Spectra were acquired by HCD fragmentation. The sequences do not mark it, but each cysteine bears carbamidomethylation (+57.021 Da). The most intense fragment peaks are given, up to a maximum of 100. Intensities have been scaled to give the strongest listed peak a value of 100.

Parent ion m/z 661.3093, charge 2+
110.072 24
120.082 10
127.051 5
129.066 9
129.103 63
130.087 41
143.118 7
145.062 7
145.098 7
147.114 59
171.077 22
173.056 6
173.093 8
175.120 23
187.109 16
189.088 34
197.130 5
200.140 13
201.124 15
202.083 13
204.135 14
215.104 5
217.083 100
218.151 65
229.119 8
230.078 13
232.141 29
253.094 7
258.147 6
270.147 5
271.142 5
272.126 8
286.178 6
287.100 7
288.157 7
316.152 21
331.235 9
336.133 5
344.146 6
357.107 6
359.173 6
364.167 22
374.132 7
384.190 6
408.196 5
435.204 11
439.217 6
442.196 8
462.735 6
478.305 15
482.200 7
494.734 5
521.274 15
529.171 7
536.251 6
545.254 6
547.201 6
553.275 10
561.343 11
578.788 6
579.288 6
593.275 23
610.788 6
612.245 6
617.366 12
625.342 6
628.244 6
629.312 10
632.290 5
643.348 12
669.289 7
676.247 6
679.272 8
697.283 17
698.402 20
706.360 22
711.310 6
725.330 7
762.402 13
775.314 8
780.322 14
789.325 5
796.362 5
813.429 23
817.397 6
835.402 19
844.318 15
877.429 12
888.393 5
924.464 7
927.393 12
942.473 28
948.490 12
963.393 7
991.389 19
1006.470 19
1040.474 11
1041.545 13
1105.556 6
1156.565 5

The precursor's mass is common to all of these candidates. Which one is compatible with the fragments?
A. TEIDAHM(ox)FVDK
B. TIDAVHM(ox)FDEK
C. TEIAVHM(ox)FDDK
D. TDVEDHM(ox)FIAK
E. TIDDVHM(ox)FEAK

D
For the b and y ions, the match counts are 2 for A, 2 for B, 3 for C, 16 for D and 5 for E.

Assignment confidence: 0.99
Fragment matches: {"H immonium": 110.072, "F immonium": 120.082, "y1-H2O+": 129.103, "y1-NH3+": 130.087, "y1+": 147.114, "internal DV-CO": 187.109, "a2+": 189.088, "y2-H2O+": 200.140, "y2-NH3+": 201.124, "internal DV": 215.104, "b2+": 217.083, "y2+": 218.151, "internal VE": 229.119, "internal DH": 253.094, "a3+": 288.157, "b3+": 316.152, "y3+": 331.235, "internal DVE": 344.146, "internal M(ox)FI": 408.196, "y7++": 439.217, "y4+": 478.305, "y8-H2O++": 494.734, "y9-CH4SO++": 521.274, "internal EDHM(ox)": 529.171, "internal HM(ox)FI": 545.254, "internal DHM(ox)F": 547.201, "y9++": 553.275, "y5-CH4SO+": 561.343, "y10-CH4SO++": 578.788, "y10-CH4SO++ iso1": 579.288, "y10++": 610.788, "y5+": 625.342, "prec-CH4SO++": 629.312, "a6+": 669.289, "b6-H2O+": 679.272, "b6+": 697.283, "y6-CH4SO+": 698.402, "y6+": 762.402, "b7-CH4SO+": 780.322, "y7-CH4SO+": 813.429, "b7+": 844.318, "y7+": 877.429, "b8-CH4SO+": 927.393, "y8-CH4SO+": 942.473, "a8+": 963.393, "b8+": 991.389, "y8+": 1006.470, "b9-CH4SO+": 1040.474, "y9-CH4SO+": 1041.545, "y10-CH4SO+": 1156.565}